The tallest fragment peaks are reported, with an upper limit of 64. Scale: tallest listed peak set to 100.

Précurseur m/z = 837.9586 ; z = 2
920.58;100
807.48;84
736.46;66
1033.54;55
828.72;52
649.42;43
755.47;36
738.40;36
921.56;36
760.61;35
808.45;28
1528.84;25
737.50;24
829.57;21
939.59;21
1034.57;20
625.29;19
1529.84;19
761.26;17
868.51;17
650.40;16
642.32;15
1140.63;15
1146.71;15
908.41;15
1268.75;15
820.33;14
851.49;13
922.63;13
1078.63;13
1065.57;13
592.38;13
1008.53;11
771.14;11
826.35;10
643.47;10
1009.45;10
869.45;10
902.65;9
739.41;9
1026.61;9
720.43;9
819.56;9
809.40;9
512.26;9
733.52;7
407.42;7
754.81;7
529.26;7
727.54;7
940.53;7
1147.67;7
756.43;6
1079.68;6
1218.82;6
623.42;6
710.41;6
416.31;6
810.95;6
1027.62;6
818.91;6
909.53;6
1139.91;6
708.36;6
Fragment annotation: [(407.42, "y3"), (512.26, "b5-NH3"), (529.26, "b5"), (592.38, "y5"), (625.29, "b6-NH3"), (642.32, "b6"), (649.42, "y6"), (650.40, "y6 iso1"), (727.54, "a7"), (736.46, "y7"), (738.40, "b7-NH3"), (739.41, "b7-NH3 iso1"), (755.47, "b7"), (756.43, "b7 iso1"), (807.48, "y8"), (808.45, "y8 iso1"), (828.72, "p-H2O++"), (851.49, "b8-NH3"), (868.51, "b8"), (869.45, "b8 iso1"), (920.58, "y9"), (921.56, "y9 iso1"), (939.59, "b9"), (940.53, "b9 iso1"), (1008.53, "b10-H2O"), (1026.61, "b10"), (1027.62, "b10 iso1"), (1033.54, "y10"), (1034.57, "y10 iso1"), (1065.57, "b11-H2O"), (1140.63, "b12"), (1146.71, "y11"), (1147.67, "y11 iso1"), (1268.75, "b13"), (1528.84, "b15"), (1529.84, "b15 iso1")]
Call: IDNDALIIASGGQFIK (0.99)
Mods: none
Chemical formula: C75H123N19O24
Calculated monoisotopic mass: 1673.8988 Da
Intensity explained: 74%
Bonds covered: 10 of 15
Measured neutral mass: 1673.903 Da

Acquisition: Organisms in this study: Bathymodiolus thermophilus and Bathymodiolus azoricus. Conditions of this sample: material: gill tissue. The proteins underwent trypsin digestion. Low-resolution MS/MS; allow 0.5 m/z on fragment masses.